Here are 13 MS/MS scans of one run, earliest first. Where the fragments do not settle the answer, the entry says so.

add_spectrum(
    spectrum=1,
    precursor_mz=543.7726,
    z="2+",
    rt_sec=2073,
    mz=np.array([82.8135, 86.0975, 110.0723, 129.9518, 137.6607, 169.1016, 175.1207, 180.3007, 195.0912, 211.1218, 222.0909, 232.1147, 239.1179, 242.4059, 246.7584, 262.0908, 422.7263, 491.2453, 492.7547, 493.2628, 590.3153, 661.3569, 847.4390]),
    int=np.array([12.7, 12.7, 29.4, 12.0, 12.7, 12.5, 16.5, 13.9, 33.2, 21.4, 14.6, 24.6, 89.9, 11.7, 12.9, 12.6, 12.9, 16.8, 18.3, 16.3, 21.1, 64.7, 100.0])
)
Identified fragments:
  175.1207 y1+
  491.2453 y4+
  590.3153 y5+
  661.3569 y6+
  847.4390 y7+
  492.7547 y8++
  239.1179 b2+
  211.1218 a2+
  110.0723 immonium H
Putative peptide: THWAVGVC(+57.02)R with an M+1 precursor
Reliability: 0.99

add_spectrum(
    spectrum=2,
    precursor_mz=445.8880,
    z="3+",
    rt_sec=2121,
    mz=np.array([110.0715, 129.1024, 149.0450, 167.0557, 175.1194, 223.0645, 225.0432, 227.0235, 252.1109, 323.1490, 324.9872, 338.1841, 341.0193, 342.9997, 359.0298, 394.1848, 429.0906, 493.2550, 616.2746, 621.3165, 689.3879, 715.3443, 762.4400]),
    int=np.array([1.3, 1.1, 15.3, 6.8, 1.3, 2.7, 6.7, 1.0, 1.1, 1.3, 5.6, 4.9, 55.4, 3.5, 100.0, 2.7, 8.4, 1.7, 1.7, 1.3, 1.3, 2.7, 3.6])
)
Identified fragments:
  175.1194 y1+
  338.1841 y2+
  616.2746 y4+
  715.3443 y5+
  252.1109 b2+
  323.1490 b3+
  394.1848 b4+
  493.2550 b5+
  621.3165 b6+
  110.0715 immonium H
Putative peptide: HNAAVQVYDYR
Reliability: 0.90

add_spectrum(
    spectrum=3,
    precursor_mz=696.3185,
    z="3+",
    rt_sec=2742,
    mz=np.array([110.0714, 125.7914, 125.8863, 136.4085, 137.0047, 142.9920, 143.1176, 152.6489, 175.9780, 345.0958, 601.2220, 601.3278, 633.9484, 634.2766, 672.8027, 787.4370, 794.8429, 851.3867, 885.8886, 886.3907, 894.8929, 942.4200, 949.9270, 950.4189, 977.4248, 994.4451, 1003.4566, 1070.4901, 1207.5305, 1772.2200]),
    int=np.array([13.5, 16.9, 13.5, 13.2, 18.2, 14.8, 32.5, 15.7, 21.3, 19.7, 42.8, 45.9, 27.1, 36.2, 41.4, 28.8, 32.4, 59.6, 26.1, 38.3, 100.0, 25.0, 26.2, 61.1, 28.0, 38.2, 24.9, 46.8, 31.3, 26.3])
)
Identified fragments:
  601.2220 y4+
  942.4200 y7+
  1070.4901 y8+
  1207.5305 y9+
  672.8027 y10++
  794.8429 y12++
  851.3867 y13++
  894.8929 y14++
  994.4451 y16++
  885.8886 y14-H2O++
  886.3907 y14-NH3++
  949.9270 y15-H2O++
  950.4189 y15-NH3++
  143.1176 a2+
  110.0714 immonium H
Putative peptide: VAQSIEDHHQEVIGFC(+119.00)R
Reliability: 0.85
Alternative assignments: another sequence or form (confidence 0.15)

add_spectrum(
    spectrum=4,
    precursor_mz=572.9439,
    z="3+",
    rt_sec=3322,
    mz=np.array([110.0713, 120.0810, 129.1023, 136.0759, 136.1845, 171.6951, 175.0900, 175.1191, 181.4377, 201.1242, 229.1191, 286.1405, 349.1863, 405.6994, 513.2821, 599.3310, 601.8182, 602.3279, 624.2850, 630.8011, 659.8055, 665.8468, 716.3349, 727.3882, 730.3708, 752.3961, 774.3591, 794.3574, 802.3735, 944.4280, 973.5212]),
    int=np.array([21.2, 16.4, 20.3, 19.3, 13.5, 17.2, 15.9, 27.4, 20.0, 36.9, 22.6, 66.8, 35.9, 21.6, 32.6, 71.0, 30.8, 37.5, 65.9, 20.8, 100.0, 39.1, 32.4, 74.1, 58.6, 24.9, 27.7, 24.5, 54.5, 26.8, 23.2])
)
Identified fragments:
  175.1191 y1+
  349.1863 y3+
  599.3310 y5+
  727.3882 y6+
  513.2821 y9++
  624.2850 y10++
  659.8055 y11++
  716.3349 y12++
  802.3735 y14++
  286.1405 b3+
  201.1242 LS internal
  229.1191 DL internal
  110.0713 immonium H
Putative peptide: IGDLAC(+119.00)ANIQHLSSR
Reliability: 0.90

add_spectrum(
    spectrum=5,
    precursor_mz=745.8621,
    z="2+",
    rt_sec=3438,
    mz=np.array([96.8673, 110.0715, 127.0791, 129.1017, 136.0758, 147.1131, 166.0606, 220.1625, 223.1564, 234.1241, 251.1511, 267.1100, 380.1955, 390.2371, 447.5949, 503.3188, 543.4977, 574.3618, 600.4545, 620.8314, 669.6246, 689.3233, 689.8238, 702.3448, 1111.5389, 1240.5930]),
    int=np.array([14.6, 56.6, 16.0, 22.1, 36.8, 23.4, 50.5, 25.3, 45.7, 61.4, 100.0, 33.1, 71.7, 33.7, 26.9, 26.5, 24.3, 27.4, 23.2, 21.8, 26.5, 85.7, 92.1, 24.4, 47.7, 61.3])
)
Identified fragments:
  147.1131 y1+
  390.2371 y4+
  503.3188 y5+
  574.3618 y6+
  1111.5389 y10+
  1240.5930 y11+
  689.3233 y12++
  251.1511 b2+
  380.1955 b3+
  129.1017 y1-H2O+
  223.1564 a2+
  267.1100 HE internal
  110.0715 immonium H
  689.8238 y12++ 13C
Putative peptide: IHEAC(+119.00)MLALGSVK
Reliability: 0.85
Alternative assignments: another sequence or form (confidence 0.15)

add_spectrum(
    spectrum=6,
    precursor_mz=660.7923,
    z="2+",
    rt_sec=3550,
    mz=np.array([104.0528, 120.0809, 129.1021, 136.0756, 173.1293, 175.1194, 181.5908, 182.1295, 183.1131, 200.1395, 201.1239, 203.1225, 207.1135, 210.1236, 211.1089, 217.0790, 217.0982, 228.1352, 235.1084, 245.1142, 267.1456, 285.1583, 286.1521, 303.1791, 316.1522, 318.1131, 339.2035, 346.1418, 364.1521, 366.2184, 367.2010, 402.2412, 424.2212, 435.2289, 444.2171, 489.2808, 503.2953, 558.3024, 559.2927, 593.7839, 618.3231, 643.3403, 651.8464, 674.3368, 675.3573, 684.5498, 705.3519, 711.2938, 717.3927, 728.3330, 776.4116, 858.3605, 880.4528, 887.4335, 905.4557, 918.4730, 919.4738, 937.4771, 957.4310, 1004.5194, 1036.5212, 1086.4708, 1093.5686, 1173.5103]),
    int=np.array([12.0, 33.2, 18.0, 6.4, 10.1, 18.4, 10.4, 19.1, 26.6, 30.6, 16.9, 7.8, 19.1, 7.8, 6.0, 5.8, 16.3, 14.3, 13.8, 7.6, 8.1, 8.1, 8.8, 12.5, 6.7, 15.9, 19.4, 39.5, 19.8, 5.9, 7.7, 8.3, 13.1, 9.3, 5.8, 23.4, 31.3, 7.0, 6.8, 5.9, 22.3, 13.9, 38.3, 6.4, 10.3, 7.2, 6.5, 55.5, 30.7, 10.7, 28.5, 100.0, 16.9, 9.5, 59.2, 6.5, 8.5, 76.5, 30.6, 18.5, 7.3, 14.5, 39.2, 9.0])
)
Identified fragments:
  175.1194 y1+
  303.1791 y2+
  402.2412 y3+
  489.2808 y4+
  711.2938 y5+
  858.3605 y6+
  957.4310 y7+
  1086.4708 y8+
  1173.5103 y9+
  235.1084 b2+
  364.1521 b3+
  286.1521 y2-NH3+
  217.0982 b2-H2O+
  346.1418 b3-H2O+
  207.1135 a2+
  316.1522 SEV internal
  120.0809 immonium F
Putative peptide: FSEVFC(+119.00)SVQR
Reliability: 0.90

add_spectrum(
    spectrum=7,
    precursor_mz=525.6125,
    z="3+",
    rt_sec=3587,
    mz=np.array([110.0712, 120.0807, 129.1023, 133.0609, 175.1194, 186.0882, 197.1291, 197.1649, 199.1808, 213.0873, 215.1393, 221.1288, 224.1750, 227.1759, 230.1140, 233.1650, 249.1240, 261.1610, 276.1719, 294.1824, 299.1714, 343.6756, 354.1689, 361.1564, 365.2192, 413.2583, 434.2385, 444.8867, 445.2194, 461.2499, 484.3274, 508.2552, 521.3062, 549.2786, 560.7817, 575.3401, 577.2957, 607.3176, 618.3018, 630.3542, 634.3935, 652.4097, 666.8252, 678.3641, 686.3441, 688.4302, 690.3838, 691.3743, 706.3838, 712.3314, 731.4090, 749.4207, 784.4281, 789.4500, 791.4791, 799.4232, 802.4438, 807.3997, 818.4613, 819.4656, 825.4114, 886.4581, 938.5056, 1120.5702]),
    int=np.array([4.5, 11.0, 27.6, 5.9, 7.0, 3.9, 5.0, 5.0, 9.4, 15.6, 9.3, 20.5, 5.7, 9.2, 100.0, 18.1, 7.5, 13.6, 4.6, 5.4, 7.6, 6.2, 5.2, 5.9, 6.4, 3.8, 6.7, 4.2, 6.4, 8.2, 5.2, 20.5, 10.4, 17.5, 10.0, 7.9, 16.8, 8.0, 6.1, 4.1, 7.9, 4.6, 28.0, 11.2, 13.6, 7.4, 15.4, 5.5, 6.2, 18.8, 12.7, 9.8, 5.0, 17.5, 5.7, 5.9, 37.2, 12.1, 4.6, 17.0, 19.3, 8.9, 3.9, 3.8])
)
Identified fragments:
  175.1194 y1+
  549.2786 y5+
  686.3441 y6+
  343.6756 y6++
  799.4232 y7+
  886.4581 y8+
  1120.5702 y10+
  560.7817 y10++
  618.3018 y11++
  666.8252 y12++
  444.8867 y12+++
  508.2552 y9-H2O++
  224.1750 b2-H2O+
  110.0712 immonium H
  120.0807 immonium F
  445.2194 y12+++ 13C
Putative peptide: KLPDSFSLHGSVMR with an M+1 precursor
Reliability: 0.99

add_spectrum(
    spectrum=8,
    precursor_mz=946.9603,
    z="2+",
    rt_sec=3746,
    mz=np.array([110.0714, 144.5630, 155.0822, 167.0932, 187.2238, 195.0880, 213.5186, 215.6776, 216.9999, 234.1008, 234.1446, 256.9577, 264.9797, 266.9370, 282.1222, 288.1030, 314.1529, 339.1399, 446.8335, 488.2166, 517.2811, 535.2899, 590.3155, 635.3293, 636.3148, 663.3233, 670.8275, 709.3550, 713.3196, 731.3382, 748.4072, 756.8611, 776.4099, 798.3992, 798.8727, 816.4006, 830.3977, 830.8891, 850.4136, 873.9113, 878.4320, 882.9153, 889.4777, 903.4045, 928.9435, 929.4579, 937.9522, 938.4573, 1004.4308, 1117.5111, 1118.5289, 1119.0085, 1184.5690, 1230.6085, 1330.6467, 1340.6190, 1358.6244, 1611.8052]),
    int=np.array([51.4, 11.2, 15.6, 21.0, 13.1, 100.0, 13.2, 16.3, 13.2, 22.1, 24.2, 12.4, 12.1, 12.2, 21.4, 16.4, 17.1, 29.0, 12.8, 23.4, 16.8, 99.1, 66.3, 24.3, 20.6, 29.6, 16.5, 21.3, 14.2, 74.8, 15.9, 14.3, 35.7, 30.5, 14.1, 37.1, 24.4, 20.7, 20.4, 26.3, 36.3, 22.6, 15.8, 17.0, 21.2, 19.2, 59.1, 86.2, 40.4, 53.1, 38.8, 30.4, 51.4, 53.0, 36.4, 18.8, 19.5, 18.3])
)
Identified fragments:
  234.1446 y2+
  535.2899 y5+
  709.3550 y7+
  1004.4308 y10+
  1117.5111 y11+
  1230.6085 y12+
  1611.8052 y16+
  878.4320 y18++
  195.0880 b2+
  282.1222 b3+
  339.1399 b4+
  663.3233 b7+
  776.4099 b8+
  889.4777 b9+
  1184.5690 b12+
  636.3148 b13++
  1358.6244 b14+
  756.8611 b16++
  830.3977 b17++
  873.9113 b18++
  517.2811 y5-H2O+
  1340.6190 b14-H2O+
  167.0932 a2+
  635.3293 a7+
  1330.6467 a14+
  937.9522 parent-H2O++
  938.4573 parent-NH3++
  155.0822 GP internal
  110.0714 immonium H
Putative peptide: HGSGPNIILTGDSSPGFSK with a sodium ion in place of a proton (+21.982 Da) (unlocalised)
Reliability: 0.90

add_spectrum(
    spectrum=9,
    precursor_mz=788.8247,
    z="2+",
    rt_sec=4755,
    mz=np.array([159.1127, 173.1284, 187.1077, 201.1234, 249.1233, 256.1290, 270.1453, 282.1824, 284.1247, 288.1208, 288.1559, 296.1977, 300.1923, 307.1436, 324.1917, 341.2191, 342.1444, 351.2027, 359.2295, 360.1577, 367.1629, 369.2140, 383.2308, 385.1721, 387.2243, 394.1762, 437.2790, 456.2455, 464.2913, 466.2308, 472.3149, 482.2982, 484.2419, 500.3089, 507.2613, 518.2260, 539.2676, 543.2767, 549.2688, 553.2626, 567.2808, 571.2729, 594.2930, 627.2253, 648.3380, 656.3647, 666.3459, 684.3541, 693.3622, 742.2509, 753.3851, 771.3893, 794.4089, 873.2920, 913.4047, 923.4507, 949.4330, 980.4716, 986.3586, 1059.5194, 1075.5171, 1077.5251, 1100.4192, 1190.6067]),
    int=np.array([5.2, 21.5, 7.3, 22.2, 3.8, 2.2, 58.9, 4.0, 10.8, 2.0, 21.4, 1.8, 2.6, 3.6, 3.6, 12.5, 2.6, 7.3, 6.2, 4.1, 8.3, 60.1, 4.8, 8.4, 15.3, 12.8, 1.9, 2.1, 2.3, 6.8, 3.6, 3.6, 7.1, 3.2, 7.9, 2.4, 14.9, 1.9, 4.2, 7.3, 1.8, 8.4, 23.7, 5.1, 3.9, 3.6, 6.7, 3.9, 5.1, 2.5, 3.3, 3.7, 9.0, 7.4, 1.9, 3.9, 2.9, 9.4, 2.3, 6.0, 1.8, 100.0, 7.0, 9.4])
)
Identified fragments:
  627.2253 y4+
  742.2509 y5+
  873.2920 y6+
  1100.4192 y8+
  360.1577 b3-H2O+
  249.1233 a2+
Putative peptide: EFTVNIMDTC(+119.00)ER
Reliability: 0.35
Alternative assignments: another sequence or form (confidence 0.65)

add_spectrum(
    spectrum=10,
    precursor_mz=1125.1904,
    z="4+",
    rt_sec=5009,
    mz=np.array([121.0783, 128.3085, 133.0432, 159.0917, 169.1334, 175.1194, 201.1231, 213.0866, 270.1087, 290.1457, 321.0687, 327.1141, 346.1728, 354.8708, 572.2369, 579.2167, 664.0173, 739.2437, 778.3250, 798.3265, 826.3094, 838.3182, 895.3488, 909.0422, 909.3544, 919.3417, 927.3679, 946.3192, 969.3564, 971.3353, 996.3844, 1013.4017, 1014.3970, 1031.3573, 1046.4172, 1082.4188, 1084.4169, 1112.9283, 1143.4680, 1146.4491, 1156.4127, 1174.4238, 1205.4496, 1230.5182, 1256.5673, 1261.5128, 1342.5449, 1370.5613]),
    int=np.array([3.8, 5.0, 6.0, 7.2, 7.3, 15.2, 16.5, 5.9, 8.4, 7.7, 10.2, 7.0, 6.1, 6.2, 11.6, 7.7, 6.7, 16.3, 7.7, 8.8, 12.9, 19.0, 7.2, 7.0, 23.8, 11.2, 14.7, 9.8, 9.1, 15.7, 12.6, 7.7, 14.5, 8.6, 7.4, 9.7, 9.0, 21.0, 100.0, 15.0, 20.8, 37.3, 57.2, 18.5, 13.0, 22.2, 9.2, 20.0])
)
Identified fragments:
  175.1194 y1+
  290.1457 y2+
  579.2167 y4+
  739.2437 y5+
  838.3182 y6+
  909.3544 y7+
  1046.4172 y8+
  1143.4680 y9+
  572.2369 y9++
  1256.5673 y10+
  919.3417 y14++
  1084.4169 y17++
  1112.9283 y18++
  1261.5128 y21++
  826.3094 b7+
  927.3679 b8+
  1014.3970 b9+
  1174.4238 b10+
  1370.5613 b12+
  778.3250 b14++
  996.3844 b9-H2O+
  1156.4127 b10-H2O+
  201.1231 a2+
  798.3265 a7+
  1342.5449 a12+
  321.0687 C(+57.02)C(+57.02) internal
  133.0432 immonium C(cam)
  159.0917 immonium W
Putative peptide: DIGC(+57.02)DQHTSC(+57.02)PVGQTC(+57.02)C(+57.02)PSLGGSWAC(+119.00)C(+57.02)QLPHAVC(+57.02)C(+57.02)EDR
Reliability: 0.85
Alternative assignments: another sequence or form (confidence 0.15)

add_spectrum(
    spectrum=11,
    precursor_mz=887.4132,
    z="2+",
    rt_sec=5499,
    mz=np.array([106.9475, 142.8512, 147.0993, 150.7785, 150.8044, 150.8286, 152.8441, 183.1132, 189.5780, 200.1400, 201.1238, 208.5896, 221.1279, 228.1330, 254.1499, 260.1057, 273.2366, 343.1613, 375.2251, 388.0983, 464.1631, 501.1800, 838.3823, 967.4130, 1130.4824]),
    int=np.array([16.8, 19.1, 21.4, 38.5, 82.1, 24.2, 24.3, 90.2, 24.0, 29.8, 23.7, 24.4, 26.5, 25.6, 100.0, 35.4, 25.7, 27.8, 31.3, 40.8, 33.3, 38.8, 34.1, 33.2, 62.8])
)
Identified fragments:
  375.2251 y3+
  838.3823 y6+
  1130.4824 y8+
  201.1238 b2+
  183.1132 b2-H2O+
  254.1499 b3-H2O+
  260.1057 MQ internal
  464.1631 C(+119.00)QL internal
Putative peptide: VTAMQLYEC(+119.00)QLIDK
Reliability: 0.40
Alternative assignments: another sequence or form (confidence 0.60)

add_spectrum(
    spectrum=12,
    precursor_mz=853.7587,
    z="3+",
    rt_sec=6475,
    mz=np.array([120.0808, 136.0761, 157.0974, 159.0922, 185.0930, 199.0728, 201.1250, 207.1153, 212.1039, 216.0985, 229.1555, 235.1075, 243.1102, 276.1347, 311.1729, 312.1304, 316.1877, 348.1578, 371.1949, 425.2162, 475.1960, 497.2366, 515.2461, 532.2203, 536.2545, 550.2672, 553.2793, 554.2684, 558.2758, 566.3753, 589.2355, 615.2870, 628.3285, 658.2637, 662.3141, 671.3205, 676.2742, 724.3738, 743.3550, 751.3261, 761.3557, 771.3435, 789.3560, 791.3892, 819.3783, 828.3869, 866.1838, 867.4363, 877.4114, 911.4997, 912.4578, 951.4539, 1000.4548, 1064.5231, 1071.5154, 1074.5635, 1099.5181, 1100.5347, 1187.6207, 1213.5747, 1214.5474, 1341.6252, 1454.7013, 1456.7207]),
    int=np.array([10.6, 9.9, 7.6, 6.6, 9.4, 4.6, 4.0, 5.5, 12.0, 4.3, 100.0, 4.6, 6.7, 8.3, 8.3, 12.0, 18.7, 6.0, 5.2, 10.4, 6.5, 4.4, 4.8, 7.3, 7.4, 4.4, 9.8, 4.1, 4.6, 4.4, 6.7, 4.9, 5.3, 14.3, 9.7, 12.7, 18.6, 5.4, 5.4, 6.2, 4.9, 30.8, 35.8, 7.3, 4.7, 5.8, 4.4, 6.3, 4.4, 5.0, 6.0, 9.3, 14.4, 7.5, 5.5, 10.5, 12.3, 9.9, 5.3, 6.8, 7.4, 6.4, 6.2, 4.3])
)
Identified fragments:
  229.1555 y2+
  316.1877 y3+
  791.3892 y7+
  312.1304 b3+
  475.1960 b4+
  532.2203 b5+
  589.2355 b6+
  676.2742 b7+
  789.3560 b8+
  1000.4548 b10+
  1099.5181 b11+
  550.2672 b11++
  1213.5747 b12+
  1341.6252 b13+
  671.3205 b13++
  1454.7013 b14+
  828.3869 b17++
  658.2637 b7-H2O+
  771.3435 b8-H2O+
  662.3141 b13-H2O++
  819.3783 b17-H2O++
  761.3557 a8+
  157.0974 SP-CO internal
  185.0930 SP internal
  201.1250 SL internal
  212.1039 PN internal
  216.0985 QS internal
  243.1102 NQ internal
  276.1347 FQ internal
  311.1729 PNV internal
  348.1578 AEF internal
  371.1949 GLAE internal
  425.2162 PNVN internal
  553.2793 PNVNQ internal
  120.0808 immonium F
  136.0761 immonium Y
Putative peptide: SSHYGGSLPNVNQIGSGLAEFQSPL
Reliability: 0.99

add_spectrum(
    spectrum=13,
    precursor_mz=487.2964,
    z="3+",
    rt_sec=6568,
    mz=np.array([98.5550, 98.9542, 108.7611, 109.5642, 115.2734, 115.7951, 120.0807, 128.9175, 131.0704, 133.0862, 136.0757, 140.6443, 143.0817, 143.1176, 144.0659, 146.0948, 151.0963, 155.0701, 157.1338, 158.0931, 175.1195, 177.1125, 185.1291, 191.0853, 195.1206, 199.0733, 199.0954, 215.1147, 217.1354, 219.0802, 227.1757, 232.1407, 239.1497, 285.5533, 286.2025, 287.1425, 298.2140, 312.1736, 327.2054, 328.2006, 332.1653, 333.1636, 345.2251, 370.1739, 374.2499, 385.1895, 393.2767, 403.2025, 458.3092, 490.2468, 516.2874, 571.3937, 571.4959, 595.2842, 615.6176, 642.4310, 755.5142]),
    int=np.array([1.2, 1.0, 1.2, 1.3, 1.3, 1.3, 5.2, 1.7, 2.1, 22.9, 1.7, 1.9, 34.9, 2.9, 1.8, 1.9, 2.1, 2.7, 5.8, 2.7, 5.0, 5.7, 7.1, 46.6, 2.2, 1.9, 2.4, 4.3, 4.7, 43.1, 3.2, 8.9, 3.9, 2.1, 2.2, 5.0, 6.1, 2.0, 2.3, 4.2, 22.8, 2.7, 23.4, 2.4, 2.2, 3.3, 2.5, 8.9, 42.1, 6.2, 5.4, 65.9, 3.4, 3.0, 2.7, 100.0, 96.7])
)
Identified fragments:
  175.1195 y1+
  232.1407 y2+
  345.2251 y3+
  143.0817 b2+
  158.0931 y1-NH3+
  215.1147 y2-NH3+
  328.2006 y3-NH3+
  120.0807 immonium F
Putative peptide: AAAAFARRVLSLGR with an M+1 precursor
Reliability: 0.40
Alternative assignments: another sequence or form (confidence 0.60)

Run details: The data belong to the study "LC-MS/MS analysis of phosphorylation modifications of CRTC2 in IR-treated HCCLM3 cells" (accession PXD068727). Species sampled: Homo sapiens. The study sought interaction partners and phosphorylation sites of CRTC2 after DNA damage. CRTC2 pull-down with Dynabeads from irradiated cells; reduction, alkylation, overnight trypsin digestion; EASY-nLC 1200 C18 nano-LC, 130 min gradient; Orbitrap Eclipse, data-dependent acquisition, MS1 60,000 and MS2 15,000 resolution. Conditions of this sample: strain: HCCLM3; material: cells; treatment: ionizing irradiation; extract: CRTC2 pull-down, tryptic digest. Proteolytic enzyme: trypsin. The fragmentation method was HCD, and the measurements were made on Orbitrap Eclipse.